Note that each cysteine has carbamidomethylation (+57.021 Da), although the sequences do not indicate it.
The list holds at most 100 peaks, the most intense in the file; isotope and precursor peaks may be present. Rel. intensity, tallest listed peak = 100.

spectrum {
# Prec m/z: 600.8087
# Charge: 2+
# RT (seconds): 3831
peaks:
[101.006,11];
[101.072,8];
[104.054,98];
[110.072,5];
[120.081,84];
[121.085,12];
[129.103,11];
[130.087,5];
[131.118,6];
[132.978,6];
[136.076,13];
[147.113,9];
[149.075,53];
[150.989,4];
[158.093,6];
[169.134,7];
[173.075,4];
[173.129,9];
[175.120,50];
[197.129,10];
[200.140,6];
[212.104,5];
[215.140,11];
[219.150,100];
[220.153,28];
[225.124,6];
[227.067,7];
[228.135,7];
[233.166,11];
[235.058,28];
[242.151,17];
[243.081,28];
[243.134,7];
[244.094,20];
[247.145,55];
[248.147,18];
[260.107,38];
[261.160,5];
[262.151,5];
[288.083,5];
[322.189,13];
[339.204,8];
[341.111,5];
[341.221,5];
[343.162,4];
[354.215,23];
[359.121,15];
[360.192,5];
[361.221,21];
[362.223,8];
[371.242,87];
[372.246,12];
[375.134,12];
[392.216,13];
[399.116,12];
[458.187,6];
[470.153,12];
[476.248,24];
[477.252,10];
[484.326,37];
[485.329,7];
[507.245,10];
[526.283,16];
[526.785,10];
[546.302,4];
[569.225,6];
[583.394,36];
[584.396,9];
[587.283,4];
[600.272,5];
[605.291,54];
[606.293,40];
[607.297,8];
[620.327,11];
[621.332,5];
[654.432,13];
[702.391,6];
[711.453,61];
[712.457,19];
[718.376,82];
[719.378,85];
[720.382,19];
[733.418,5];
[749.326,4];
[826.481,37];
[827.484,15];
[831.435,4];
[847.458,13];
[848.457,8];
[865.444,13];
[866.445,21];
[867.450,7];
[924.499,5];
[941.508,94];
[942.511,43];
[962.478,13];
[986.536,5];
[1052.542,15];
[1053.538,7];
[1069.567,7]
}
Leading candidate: MQDN(+0.98)GAVIPVR (confidence 0.99)
Mods: deamidation on N4
Monoisotopic mass: 1199.5969 Da
Precursor mass error: +5.0 ppm
From protein: S-adenosylmethionine synthase isoform type-1 (MAT1A, Q00266)
Organism: Homo sapiens
Precursor neutral mass: 1199.603 Da
Peak assignments: y1 (175.120); y3 (371.242); y4 (484.326); y5 (583.394); y6 (654.432); y7 (711.453); y8 (826.481); y9 (941.508); y10 (1069.567); b2 (260.107); b3 (375.134); y1-NH3 (158.093); y3-NH3 (354.215); y10-NH3 (1052.542); y10-H2O++ (526.283); b2-NH3 (243.081); int(GAV) (228.135); int(N(+0.98)GA) (244.094); int(DN(+0.98)G) (288.083); int(GAVI) (341.221); int(N(+0.98)GAV) (343.162); int(QDN(+0.98)) (359.121); immonium Q (101.072); immonium M (104.054); y3 isotope (372.246); y4 isotope (485.329); y10-H2O++ isotope (526.785); y5 isotope (584.396); y7 isotope (712.457); y8 isotope (827.484); y9 isotope (942.511); y10-NH3 isotope (1053.538)

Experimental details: Sample: Homo sapiens. Conditions of this sample: method: Q Exactive, LC-MS/MS. The fragmentation method was HCD.